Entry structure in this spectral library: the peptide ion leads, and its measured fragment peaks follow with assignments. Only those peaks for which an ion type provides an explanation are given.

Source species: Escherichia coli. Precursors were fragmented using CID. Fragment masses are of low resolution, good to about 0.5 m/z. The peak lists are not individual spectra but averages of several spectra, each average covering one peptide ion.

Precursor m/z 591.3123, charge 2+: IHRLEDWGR
    175.1 / 291 (y(1))
    251.1 / 223 (b(2))
    407.3 / 213 (b(3))
    418.2 / 8886 (y(3))
    419.3 / 982 (y(3) iso1)
    520.3 / 199 (b(4))
    649.4 / 707 (b(5))
    650.3 / 221 (b(5) iso1)
    736.4 / 383 (a(6))
    764.4 / 9999 (b(6))
    765.4 / 2392 (b(6) iso1)
    775.4 / 597 (y(6))
    914.4 / 345 (y(7)-NH3)
    1007.5 / 334 (b(8))
Confidence: 99%

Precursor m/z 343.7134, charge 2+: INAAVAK
    129.2 / 241 (y(1)-H2O)
    211.1 / 1213 (b(2)-NH3)
    218.2 / 1242 (y(2))
    228.1 / 2854 (b(2))
    282.3 / 266 (b(3)-NH3)
    317.3 / 2132 (y(3))
    353.3 / 905 (b(4)-NH3)
    370.3 / 226 (b(4))
    388.3 / 1824 (y(4))
    389.4 / 414 (y(4) iso1)
    452.3 / 955 (b(5)-NH3)
    459.3 / 9999 (y(5))
    460.3 / 2192 (y(5) iso1)
    523.3 / 313 (b(6)-NH3)
    556.3 / 2024 (y(6)-NH3)
    557.3 / 552 (y(6)-NH3 iso1)
    573.3 / 5693 (y(6))
    574.3 / 1332 (y(6) iso1)
Confidence: 99%

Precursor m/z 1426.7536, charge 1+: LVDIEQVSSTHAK
    543.4 / 1042 (y(5))
    630.4 / 2049 (y(6))
    698.3 / 731 (b(6))
    729.4 / 619 (y(7))
    797.5 / 1211 (b(7))
    840.4 / 1133 (y(8)-NH3)
    857.5 / 886 (y(8))
    953.5 / 1226 (b(9)-H2O)
    986.6 / 896 (y(9))
    1099.5 / 4987 (y(10))
    1100.6 / 924 (y(10) iso1)
    1181.5 / 1175 (a(11))
    1191.6 / 3535 (b(11)-H2O)
    1209.6 / 3862 (b(11))
    1210.5 / 1717 (b(11) iso1)
    1214.6 / 1509 (y(11))
    1252.7 / 1416 (a(12))
    1262.6 / 1872 (b(12)-H2O)
    1280.6 / 9999 (b(12))
    1281.6 / 3554 (b(12) iso1)
    1408.7 / 6074 (precursor-H2O)
Confidence: 99%

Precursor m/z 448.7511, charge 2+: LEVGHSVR
    158.1 / 913 (y(1)-NH3)
    215.2 / 2683 (a(2))
    243.1 / 3708 (b(2))
    249.8 / 1417 (y(4)²⁺)
    278.3 / 1180 (y(5)²⁺)
    327.7 / 3942 (y(6)²⁺)
    361.3 / 3571 (y(3))
    498.3 / 2898 (y(4))
    499.4 / 889 (y(4) iso1)
    536.4 / 934 (b(5))
    555.3 / 7138 (y(5))
    556.3 / 2379 (y(5) iso1)
    654.3 / 9999 (y(6))
    655.4 / 2666 (y(6) iso1)
Confidence: 99%